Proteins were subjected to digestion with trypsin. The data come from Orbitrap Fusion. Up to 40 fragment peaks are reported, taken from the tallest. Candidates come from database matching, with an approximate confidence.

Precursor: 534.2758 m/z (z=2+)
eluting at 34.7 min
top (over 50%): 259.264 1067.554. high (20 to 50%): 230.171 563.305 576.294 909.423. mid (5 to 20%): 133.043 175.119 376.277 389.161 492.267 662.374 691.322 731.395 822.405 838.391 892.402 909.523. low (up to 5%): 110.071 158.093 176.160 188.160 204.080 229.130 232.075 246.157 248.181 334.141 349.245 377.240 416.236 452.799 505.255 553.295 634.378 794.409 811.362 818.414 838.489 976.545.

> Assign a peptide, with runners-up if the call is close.
  (+229.16)-FDAVC(+57.02)AR [good]

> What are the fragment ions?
{"175.119": "y1", "246.157": "y2", "505.255": "y4", "576.294": "y5", "691.322": "y6", "377.240": "b1", "492.267": "b2", "563.305": "b3", "662.374": "b4", "822.405": "b5", "158.093": "y1-NH3", "229.130": "y2-NH3", "389.161": "y3-NH3", "349.245": "a1", "634.378": "a4", "794.409": "a5", "1067.554": "parent", "133.043": "immonium C(cam)", "230.171": "intact tag"}

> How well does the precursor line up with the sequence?
Computed m/z 534.2789, giving -5.8 ppm error.

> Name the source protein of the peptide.
Probable butyrate kinase (buk, P54532), residues 74 to 80.

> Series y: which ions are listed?
y1, y2, y4, y5 and y6.

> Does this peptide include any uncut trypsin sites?
Zero missed sites.